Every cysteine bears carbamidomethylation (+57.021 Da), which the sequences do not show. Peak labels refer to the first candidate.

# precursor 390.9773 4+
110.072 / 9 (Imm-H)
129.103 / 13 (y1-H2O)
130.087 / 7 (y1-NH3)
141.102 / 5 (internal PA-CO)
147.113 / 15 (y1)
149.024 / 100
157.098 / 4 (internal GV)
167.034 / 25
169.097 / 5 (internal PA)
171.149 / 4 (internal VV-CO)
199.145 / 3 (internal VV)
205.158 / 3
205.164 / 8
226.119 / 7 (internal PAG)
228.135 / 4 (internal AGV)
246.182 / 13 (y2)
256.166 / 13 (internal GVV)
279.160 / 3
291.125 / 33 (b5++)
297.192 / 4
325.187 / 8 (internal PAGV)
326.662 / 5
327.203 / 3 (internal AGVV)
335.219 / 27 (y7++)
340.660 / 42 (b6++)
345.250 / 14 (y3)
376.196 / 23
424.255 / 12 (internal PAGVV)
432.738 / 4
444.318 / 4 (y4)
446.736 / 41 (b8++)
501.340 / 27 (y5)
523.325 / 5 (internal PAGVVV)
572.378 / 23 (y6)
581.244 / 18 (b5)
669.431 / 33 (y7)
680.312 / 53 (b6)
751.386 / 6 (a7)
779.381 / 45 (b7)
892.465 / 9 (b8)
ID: HRDGDVVLPAGVVVK
Confidence: 99%
Competing matches: none
PTMs: none
Calculated monoisotopic mass: 1559.8784 Da
Precursor error: +1.1 ppm
Bond coverage: 10 of 14
Protein's organism: Homo sapiens
Residues the ladder does not order: H1-D5

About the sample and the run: The sample analysed here came from Homo sapiens. Digestion of the proteins employed trypsin. The method of fragmentation was HCD.